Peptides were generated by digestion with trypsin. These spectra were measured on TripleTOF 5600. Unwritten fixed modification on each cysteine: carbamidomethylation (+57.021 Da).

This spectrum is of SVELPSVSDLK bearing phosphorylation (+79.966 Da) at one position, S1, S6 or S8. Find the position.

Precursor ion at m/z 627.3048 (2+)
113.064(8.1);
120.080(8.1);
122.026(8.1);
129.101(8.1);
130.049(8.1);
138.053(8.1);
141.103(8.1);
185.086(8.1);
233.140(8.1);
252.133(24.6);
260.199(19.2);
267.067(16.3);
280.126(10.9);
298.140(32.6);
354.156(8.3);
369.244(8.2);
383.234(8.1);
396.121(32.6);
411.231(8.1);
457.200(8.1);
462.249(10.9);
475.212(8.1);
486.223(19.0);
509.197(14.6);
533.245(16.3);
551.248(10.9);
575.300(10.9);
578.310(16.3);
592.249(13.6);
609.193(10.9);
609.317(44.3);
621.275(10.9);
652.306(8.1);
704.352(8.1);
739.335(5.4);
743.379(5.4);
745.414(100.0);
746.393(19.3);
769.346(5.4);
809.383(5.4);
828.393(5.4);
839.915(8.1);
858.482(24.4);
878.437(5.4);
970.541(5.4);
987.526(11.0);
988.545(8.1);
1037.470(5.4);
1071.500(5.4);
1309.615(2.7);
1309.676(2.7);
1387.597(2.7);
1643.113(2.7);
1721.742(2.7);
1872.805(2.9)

The modification is placed on S1, which gives S(+79.97)VELPSVSDLK. The ions b3 at 396.121, y7 at 745.414 and y8 at 858.482 fit S1 and not S6. Agreement with b3 at 396.121, y7 at 745.414 and y8 at 858.482 is found for S1 but not for S8.

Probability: 99%
Peak labels:
mz,ion
129.10,y1-H2O
260.20,y2
267.07,b2
298.14,b3-H3PO4
396.12,b3
411.23,b4-H3PO4
462.25,y4
509.20,b4
578.31,p-H3PO4++
745.41,y7
858.48,y8
987.53,y9